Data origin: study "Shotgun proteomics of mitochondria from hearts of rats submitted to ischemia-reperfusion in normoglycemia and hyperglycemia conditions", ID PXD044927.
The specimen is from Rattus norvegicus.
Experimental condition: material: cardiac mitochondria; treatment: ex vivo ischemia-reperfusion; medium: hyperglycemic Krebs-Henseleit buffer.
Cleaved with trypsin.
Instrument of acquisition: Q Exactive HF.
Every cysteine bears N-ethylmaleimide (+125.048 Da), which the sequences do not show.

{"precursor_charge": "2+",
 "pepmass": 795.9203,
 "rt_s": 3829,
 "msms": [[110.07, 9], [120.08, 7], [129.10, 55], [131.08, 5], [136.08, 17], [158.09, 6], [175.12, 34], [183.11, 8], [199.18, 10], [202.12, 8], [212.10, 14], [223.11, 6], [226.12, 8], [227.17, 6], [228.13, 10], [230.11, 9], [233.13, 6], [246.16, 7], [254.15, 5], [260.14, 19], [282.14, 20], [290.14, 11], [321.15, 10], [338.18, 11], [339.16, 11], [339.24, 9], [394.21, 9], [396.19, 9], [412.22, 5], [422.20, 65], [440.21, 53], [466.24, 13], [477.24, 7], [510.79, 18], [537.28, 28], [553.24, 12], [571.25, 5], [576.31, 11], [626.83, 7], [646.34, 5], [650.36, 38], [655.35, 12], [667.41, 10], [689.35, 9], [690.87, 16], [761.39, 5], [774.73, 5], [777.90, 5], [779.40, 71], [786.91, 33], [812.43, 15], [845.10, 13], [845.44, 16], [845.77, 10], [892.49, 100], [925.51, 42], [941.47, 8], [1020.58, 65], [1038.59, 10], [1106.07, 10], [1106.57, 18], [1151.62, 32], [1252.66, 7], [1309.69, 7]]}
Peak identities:
m/z 892.49: y7
m/z 779.40: y6
m/z 422.20: b5-H2O
m/z 1020.58: y8
m/z 440.21: b5
m/z 650.36: y5
m/z 175.12: y1
m/z 786.91: p-H2O(2+)
m/z 1151.62: y9
m/z 537.28: y4
m/z 282.14: b3
m/z 260.14: MK internal
m/z 510.79: y8(2+)
m/z 136.08: immonium Y
m/z 690.87: y12(2+)
m/z 812.43: b8
m/z 212.10: AGT-H2O internal
m/z 466.24: y3
m/z 553.24: b6-H2O
m/z 655.35: y11(2+)
m/z 339.16: b4
m/z 576.31: y9(2+)
m/z 338.18: y2
m/z 228.13: VAG internal
m/z 321.15: b4-H2O
m/z 230.11: AGT internal
m/z 183.11: a2
m/z 941.47: b9
m/z 626.83: y10(2+)
m/z 1252.66: y10
m/z 1309.69: y11
m/z 158.09: y1-NH3
m/z 412.22: a5
m/z 761.39: y6-H2O
m/z 254.15: a3
m/z 646.34: y11-H2O(2+)
m/z 571.25: b6
Candidates: {"(-17.03)-QVAGTMKLELAQYR": 0.99}
Modifications: cyclisation to pyroglutamate on the N-terminus; Intensity explained: 71%; Bonds covered: 12 of 13; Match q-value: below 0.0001